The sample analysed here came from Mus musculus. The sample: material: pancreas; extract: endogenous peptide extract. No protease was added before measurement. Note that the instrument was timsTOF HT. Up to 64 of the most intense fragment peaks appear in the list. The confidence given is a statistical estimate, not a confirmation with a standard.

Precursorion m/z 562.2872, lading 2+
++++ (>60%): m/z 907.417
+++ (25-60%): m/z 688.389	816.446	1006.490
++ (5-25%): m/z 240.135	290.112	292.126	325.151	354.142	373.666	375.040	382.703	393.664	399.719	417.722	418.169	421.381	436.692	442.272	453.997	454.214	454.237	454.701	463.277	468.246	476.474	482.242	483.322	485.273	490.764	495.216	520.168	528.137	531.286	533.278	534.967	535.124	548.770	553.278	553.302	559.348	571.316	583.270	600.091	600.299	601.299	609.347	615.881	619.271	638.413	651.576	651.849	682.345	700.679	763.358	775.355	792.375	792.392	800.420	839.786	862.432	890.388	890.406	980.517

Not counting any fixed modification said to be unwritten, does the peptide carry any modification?
No modification to report.

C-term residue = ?
V, that is, valine.

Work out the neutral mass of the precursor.
It is 1122.560 Da, since (m/z − 1.00728) × 2 gives that value.

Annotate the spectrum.
290.112 (b3-H2O), 399.719 (y7-H2O^2+), 418.169 (b4-H2O), 454.214 (b8^2+), 485.273 (int QEKV), 553.278 (precursor-H2O^2+), 559.348 (y5), 688.389 (y6), 775.355 (b7-NH3), 792.392 (b7), 816.446 (y7), 890.388 (b8-NH3), 907.417 (b8), 1006.490 (b9)

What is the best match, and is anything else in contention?
GSYQEKVDVV
Confidence: firm

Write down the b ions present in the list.
b7, b8 and b9.

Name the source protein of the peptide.
Scavenger receptor cysteine-rich domain-containing protein DMBT1 (Dmbt1, Q60997), residues 2005 to 2014.

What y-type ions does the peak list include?
y5, y6 and y7.

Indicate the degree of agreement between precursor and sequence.
The theoretical m/z is 562.2851, which gives an error of +3.7 ppm.